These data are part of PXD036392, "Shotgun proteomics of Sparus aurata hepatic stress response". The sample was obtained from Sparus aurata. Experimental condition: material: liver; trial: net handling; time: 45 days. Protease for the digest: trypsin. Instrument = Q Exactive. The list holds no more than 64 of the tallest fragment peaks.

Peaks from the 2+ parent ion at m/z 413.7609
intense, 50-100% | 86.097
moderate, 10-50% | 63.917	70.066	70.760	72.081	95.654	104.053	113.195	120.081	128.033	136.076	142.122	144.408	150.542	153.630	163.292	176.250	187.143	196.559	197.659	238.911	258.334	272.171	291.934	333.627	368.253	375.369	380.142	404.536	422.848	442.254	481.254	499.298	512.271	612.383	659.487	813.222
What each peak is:
272.171,y2+ +PR
499.298,y4+ +LN
612.383,y5+ +L
187.143,a2+
70.066,imm P
86.097,imm L/I
Match: LTLLNPR
Reliability: 95%
Calculated mass: 825.5072 Da
Matched intensity: 34%
Order not shown by the fragments: L1-T2, L4-N5, P6-R7